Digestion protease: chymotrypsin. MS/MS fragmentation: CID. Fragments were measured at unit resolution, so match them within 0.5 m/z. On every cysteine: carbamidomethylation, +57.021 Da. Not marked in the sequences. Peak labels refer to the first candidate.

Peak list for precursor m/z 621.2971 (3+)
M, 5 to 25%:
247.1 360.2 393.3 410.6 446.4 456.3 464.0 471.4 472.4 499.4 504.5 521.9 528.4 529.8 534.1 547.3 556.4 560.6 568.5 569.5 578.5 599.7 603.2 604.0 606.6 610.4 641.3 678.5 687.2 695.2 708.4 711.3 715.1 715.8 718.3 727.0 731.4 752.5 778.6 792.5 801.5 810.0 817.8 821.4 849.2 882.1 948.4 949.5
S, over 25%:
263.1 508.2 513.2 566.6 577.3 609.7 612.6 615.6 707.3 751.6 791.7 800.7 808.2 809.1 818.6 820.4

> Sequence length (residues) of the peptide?
The peptide has 17 residues.

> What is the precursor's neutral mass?
1860.869 Da, i.e. (m/z − 1.00728) × 3.

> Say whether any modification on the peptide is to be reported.
No, none to report.

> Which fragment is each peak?
263.1 [y2], 547.3 [y4], 707.3 [y5], 820.4 [y6], 446.4 [y7^2+], 948.4 [y8], 882.1 [y16^2+], 521.9 [b11^2+], 727.0 [b14^2+], 800.7 [b15^2+], 849.2 [b16^2+], 615.6 [p-H2O^3+], 708.4 [y5 isotope], 821.4 [y6 isotope]

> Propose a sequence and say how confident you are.
VQTRGGNSNGALCHFPF, 99%

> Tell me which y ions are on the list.
y2, y4, y5, y6, y7, y8 and y16.

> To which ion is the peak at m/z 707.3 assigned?
That peak, m/z 707.3, is y5: the last 5 residues (CHFPF), charge 1+.

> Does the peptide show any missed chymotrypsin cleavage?
Uncut after L12; total 1.